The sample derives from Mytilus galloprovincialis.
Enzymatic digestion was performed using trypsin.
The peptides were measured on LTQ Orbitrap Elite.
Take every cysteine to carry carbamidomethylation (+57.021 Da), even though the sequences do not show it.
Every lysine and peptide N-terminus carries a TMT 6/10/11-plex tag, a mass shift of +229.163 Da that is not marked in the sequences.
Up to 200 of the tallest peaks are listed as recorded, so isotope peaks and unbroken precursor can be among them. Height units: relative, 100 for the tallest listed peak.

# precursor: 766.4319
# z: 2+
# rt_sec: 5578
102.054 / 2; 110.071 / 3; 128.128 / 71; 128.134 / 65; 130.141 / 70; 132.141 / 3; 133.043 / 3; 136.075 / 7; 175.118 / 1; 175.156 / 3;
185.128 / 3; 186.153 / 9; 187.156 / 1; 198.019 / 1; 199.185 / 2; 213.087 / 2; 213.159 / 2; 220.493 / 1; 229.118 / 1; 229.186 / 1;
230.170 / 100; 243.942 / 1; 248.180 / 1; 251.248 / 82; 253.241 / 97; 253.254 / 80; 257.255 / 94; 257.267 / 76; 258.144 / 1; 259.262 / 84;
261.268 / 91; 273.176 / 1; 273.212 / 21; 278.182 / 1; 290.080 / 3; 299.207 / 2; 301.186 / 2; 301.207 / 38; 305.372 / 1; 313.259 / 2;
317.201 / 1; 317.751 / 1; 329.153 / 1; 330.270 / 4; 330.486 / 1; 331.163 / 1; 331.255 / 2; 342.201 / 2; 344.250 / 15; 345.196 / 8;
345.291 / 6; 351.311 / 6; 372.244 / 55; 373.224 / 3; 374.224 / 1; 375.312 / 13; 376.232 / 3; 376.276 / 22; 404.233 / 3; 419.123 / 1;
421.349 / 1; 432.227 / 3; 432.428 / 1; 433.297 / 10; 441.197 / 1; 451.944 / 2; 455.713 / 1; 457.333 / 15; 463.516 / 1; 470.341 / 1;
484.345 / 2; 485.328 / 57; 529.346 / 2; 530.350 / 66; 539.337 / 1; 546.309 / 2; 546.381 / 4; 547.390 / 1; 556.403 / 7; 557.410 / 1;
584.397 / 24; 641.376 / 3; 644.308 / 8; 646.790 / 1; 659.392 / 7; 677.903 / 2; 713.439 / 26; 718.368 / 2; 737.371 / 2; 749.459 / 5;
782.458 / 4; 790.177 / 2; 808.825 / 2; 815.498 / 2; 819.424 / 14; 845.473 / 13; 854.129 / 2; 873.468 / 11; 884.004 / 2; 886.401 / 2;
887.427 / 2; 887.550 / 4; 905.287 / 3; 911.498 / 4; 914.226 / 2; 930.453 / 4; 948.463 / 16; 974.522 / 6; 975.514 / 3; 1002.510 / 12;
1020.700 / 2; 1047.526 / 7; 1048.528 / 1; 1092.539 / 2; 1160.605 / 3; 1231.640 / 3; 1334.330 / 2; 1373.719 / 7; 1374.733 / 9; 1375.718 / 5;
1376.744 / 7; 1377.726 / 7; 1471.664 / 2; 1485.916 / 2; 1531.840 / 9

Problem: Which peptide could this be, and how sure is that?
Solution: AALVECEPGK
Confidence in the match: 0.99

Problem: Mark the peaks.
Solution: imm. E (102.054); reporter ion (128.128); reporter ion (128.134); reporter ion (130.141); imm. C(cam) (133.043); intact tag (230.170); a1 (273.212); b1 (301.207); int(LVE) (342.201); a2 (344.250); b2 (372.244); y1 (376.276); int(ECE) (419.123); y2 (433.297); a3 (457.333); b3 (485.328); y3 (530.350); a4 (556.403); a4 isotope (557.410); b4 (584.397); y4-H2O (641.376); y4 (659.392); b5 (713.439); y5 (819.424); a6 (845.473); b6 (873.468); y6-H2O (930.453); y6 (948.463); a7 (974.522); b7 (1002.510); y7 (1047.526); y7 isotope (1048.528)

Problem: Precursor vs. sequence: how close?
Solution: The calculated value is m/z 766.4314, and the resulting error is +0.7 ppm.

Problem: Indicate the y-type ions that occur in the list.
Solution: y1, y2, y3, y4, y5, y6 and y7.

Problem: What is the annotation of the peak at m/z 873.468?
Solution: The m/z 873.468 peak is b6, meaning the first 6 residues (AALVEC), charge 1+.

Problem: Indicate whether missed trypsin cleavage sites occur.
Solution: No site was missed.